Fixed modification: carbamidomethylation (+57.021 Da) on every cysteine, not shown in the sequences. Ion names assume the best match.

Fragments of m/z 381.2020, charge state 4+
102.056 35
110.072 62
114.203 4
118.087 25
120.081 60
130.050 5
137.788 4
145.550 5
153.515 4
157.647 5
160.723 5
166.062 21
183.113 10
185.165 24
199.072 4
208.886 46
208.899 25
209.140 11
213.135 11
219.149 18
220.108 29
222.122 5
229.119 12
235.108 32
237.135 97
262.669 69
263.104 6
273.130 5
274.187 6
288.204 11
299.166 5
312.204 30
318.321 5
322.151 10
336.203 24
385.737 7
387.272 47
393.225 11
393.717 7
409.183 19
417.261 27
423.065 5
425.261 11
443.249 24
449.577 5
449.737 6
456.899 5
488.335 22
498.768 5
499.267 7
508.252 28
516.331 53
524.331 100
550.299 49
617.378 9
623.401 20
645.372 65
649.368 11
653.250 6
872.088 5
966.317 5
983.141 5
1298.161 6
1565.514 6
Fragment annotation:
102.056 → Imm-E
110.072 → Imm-H
118.087 → y1
120.081 → Imm-F
209.140 → a2
235.108 → DF-CO internal
237.135 → b2
262.669 → y4++
263.104 → DF internal
274.187 → y2
312.204 → y5++
336.203 → b3
385.737 → y6++
387.272 → y3
393.225 → b4
409.183 → HVGD internal
443.249 → y7++
498.768 → y8-H2O++
499.267 → y8-H2O++ isotope
508.252 → b5
524.331 → y4
623.401 → y5
Hits:
  VHVGDEDFVHLRV, confident
Modifications: none
Formula: C68H104N20O20
Calculated mass: 1520.7736 Da
Explained intensity: 56%
Backbone bonds with an ion: 11 of 12
Protein: Cystatin-B (CSTB, P04080)
Residues: 57-69
Precursor neutral mass: 1520.779 Da
Order taken from the database: V1-H2

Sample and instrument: Taxon: Homo sapiens. Sample details: material: stimulated saliva; extract: LysC and trypsin digest; method: nano-LC C18 reversed phase, Q Exactive HF, top12 DDA HCD. Tandem mass spectra were obtained by HCD.